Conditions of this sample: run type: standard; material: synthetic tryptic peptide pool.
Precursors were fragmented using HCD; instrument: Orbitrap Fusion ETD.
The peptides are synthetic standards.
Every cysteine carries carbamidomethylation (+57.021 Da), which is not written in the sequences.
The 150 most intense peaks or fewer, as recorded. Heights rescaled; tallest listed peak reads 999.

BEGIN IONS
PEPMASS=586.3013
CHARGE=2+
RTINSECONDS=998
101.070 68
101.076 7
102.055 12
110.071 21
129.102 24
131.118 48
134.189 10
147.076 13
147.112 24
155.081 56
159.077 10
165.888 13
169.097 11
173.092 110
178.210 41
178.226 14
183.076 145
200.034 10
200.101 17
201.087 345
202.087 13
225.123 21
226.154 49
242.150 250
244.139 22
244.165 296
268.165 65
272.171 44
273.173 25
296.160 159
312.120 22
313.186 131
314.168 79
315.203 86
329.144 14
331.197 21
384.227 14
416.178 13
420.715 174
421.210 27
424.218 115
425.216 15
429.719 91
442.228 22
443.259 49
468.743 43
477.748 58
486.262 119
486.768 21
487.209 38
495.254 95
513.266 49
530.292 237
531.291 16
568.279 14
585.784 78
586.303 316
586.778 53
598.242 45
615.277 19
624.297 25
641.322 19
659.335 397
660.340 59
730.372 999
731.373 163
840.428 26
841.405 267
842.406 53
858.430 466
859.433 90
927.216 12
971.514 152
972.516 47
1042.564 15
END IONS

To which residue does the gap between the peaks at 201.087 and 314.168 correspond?
Measured gap 113.081 versus residue mass 113.084: a match to leucine or isoleucine (L/I).

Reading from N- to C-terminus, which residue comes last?
Lysine (K)

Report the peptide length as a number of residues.
11 residues in total.

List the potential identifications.
EALQAESQAPK (99%)

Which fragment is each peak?
imm. Q = 101.070, a1+ = 102.055, y1-H2O+ = 129.102, y1+ = 147.112, AP internal = 169.097, a2+ = 173.092, b2-H2O+ = 183.076, QA internal = 200.101, b2+ = 201.087, b2+ M+1 = 202.087, y2-H2O+ = 226.154, LQ internal = 242.150, y2+ = 244.165, b3-H2O+ = 296.160, ALQ internal = 313.186, b3+ = 314.168, y3+ = 315.203, QAE internal = 329.144, ALQA internal = 384.227, QAES internal = 416.178, y8-H2O++ = 420.715, y8-NH3++ = 421.210, b4-H2O+ = 424.218, b4-H2O+ M+1 = 425.216, y8++ = 429.719, b4+ = 442.228, y4+ = 443.259, y9-NH3++ = 477.748, y9++ = 486.262, y9++ M+1 = 486.768, b5-H2O+ = 495.254, b5+ = 513.266, y5+ = 530.292, y5+ M+1 = 531.291, prec++ = 586.303, b6-H2O+ = 624.297, y6-H2O+ = 641.322, y6+ = 659.335, y6+ M+1 = 660.340, y7+ = 730.372, y7+ M+1 = 731.373, y8-NH3+ = 841.405, y8-NH3+ M+1 = 842.406, y8+ = 858.430, y8+ M+1 = 859.433, y9+ = 971.514, y9+ M+1 = 972.516

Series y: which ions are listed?
y1, y2, y3, y4, y5, y6, y7, y8 and y9.

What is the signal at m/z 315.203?
Peak at m/z 315.203, assigned y3+: the last 3 residues (APK), charge 1+.

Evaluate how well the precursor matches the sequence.
A theoretical m/z of 586.3013 puts the error at 0.0 ppm.

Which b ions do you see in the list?
b2, b3, b4 and b5.